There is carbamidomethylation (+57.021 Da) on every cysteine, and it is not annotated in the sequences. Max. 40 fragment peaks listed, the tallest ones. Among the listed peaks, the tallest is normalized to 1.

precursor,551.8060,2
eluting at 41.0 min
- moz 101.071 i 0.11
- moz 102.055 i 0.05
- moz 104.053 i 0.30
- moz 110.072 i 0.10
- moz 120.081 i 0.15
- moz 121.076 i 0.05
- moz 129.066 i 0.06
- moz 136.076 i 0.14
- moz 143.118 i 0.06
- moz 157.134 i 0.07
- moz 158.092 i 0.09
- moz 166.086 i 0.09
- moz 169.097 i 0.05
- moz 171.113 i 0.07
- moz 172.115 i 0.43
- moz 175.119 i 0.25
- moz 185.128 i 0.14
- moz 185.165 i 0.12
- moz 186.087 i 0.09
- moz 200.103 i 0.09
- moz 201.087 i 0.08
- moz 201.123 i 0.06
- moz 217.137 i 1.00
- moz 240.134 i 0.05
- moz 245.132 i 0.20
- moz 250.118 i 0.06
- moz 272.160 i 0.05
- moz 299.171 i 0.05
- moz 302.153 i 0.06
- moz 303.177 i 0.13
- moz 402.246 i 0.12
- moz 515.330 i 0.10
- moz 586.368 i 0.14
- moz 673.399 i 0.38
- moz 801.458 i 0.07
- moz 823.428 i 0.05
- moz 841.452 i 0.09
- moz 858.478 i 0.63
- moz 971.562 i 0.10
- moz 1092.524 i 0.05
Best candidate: MLGQSALVGAR 99%
Precursor mass error: +0.9 ppm | Share of listed intensity explained: 73% | Backbone bonds with an ion: 9 of 10 | From protein: Phycocyanin linker protein 9K (Synpcc7942_1051, Q31PD8) | Species: Synechococcus elongatus | Observed mass: 1101.597 Da | Order taken from the database: G9-A10
Marked peaks: immonium Q = 101.071 | immonium M = 104.053 | GA internal = 129.066 | LG-CO internal = 143.118 | AL-CO internal = 157.134 | y1-NH3 = 158.092 | LG internal = 171.113 | y1 = 175.119 | AL internal = 185.128 | GQ internal = 186.087 | a2 = 217.137 | b2 = 245.132 | SAL internal = 272.160 | LGQ internal = 299.171 | b3 = 302.153 | y3 = 303.177 | y4 = 402.246 | y5 = 515.330 | y6 = 586.368 | y7 = 673.399 | y8 = 801.458 | y9-NH3 = 841.452 | y9 = 858.478 | y10 = 971.562

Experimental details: The sample was obtained from Synechococcus elongatus PCC 7942 = FACHB-805. The sample: strain: PCC 7942; material: isolated thylakoid membranes; genotype: wild type; medium: BG11; treatment: growth light (40 µmol photons m-2 s-1); time: 14 days. The proteins had been digested by trypsin. The mass spectrometer used for acquisition was Q Exactive.